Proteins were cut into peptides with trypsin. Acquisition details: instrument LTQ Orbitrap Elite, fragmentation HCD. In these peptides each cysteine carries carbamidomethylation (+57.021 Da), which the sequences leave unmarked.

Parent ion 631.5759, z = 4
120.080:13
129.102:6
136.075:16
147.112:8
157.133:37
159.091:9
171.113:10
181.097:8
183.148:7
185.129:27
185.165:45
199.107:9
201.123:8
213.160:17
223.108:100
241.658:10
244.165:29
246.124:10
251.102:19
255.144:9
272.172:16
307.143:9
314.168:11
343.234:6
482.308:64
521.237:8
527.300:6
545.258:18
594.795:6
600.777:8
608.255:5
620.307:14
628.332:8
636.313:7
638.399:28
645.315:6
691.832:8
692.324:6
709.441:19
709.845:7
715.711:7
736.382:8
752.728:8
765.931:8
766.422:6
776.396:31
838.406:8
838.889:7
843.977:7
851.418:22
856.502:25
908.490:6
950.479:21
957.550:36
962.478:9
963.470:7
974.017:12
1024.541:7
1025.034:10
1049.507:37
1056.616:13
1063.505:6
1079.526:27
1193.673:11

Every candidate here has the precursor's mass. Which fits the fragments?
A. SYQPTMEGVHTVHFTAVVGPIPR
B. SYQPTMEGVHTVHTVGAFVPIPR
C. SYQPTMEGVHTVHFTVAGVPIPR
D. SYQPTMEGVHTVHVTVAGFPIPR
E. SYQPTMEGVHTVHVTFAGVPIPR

Best fit: E

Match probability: 99%
Labelled peaks: y2+ at 272.172, y4+ at 482.308, y4++ at 241.658, y6+ at 638.399, y7+ at 709.441, y8+ at 856.502, y9+ at 957.550, y10+ at 1056.616, y11+ at 1193.673, y14++ at 765.931, y16++ at 843.977, y17++ at 908.490, y18++ at 974.017, y19++ at 1024.541, y20+++ at 715.711, b2+ at 251.102, y2-NH3+ at 255.144, a2+ at 223.108, internal PT-CO at 171.113, internal PT-H2O at 181.097, internal PT at 199.107, internal TV at 201.123, imm. F at 120.080, imm. Y at 136.075, y19++ 13C at 1025.034